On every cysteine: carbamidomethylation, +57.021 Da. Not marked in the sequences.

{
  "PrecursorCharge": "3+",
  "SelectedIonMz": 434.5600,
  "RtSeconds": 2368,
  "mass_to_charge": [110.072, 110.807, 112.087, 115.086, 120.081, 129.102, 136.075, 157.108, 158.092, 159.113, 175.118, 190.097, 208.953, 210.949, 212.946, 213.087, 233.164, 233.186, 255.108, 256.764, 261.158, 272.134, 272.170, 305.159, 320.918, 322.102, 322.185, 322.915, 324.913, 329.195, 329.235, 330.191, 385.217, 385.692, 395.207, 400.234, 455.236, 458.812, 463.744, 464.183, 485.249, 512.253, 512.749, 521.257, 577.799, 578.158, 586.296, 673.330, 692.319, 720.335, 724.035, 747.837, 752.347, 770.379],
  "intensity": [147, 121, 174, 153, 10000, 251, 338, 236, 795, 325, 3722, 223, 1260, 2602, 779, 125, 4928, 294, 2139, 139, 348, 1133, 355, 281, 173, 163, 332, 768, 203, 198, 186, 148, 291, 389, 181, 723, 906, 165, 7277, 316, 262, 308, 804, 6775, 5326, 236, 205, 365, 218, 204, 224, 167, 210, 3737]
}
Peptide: FIDRPSTYFR (confidence 90%)
PTMs: none
Theoretical neutral mass: 1300.6564 Da
Precursor error: +1.3 ppm
Explained intensity: 77%
Protein match: BTB/POZ domain-containing protein KCTD14 (KCTD14, Q9BQ13)
Taxon: Homo sapiens
Observed mass: 1300.658 Da
Residues the ladder does not order: none
What each peak is:
imm F: 120.081
y7(2+): 463.744
y8(2+): 521.257
y9(2+): 577.799
a2: 233.164
y6: 770.379
y1: 175.118
int. DR: 272.134
y8-NH3(2+): 512.749
y1-NH3: 158.092
y6(2+): 385.692
y5: 673.330
b2: 261.158
imm Y: 136.075
y2: 322.185
y8-H2O(2+): 512.253
int. IDR: 385.217
y2-NH3: 305.159
y3: 485.249
y1-H2O: 157.108
y4: 586.296
imm R-NH3: 112.087

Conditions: Origin (species): Homo sapiens. Fragment ions were generated by HCD.